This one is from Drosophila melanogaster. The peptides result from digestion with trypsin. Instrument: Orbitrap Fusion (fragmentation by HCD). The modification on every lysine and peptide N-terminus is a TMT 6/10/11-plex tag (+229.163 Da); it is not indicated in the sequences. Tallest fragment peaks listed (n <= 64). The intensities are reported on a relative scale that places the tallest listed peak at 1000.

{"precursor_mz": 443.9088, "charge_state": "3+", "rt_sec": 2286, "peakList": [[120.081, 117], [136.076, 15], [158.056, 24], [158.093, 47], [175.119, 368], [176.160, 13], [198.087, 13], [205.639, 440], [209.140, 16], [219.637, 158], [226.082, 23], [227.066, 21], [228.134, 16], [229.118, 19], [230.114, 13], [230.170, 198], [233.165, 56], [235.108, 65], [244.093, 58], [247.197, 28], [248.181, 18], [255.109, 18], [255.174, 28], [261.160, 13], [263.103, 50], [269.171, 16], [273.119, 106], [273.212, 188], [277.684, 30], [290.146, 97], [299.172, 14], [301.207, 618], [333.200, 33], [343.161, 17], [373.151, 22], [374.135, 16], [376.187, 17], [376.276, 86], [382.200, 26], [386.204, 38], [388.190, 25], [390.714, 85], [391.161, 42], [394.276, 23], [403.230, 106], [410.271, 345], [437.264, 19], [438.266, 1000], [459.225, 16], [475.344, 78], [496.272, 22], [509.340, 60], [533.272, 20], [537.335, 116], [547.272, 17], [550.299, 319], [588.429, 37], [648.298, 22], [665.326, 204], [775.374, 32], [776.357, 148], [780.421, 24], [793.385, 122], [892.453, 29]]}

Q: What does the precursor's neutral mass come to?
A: Mass (neutral) 1328.705 Da, computed as (m/z − 1.00728) × 3.

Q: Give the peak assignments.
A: {"y_1": 175.119, "y_2": 290.146, "y_3": 403.230, "y_4": 550.299, "y_5": 665.326, "y_6": 793.385, "y_7": 892.453, "b_1": 301.207, "b_2": 438.266, "b_2++": 219.637, "b_3": 537.335, "b_3++": 269.171, "b_4++": 333.200, "b_5": 780.421, "b_5++": 390.714, "y_1-NH3": 158.093, "y_2-NH3": 273.119, "y_3-NH3": 386.204, "y_4-NH3": 533.272, "y_5-NH3": 648.298, "y_6-H2O": 775.374, "y_6-NH3": 776.357, "y_6-H2O++": 388.190, "b_5-NH3++": 382.200, "a_1": 273.212, "a_2": 410.271, "a_3": 509.340, "int. VQ": 228.134, "int. ID": 229.118, "int. FI-CO": 233.165, "int. DF-CO": 235.108, "int. QD": 244.093, "int. FI": 261.160, "int. DF": 263.103, "int. VQD": 343.161, "int. DFI": 376.187, "int. QDF": 391.161, "immonium F": 120.081, "tag ion": 230.170}

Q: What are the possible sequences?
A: AHVQDFIDR (prob. 99%)

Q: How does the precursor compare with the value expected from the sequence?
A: The calculated value is m/z 443.9086, and the resulting error is +0.4 ppm.

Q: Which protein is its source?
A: ATP-binding cassette sub-family F member 3 (Dmel\CG9330, Q9VW13), residues 435 to 443 (other genes whose proteins hold it: 1).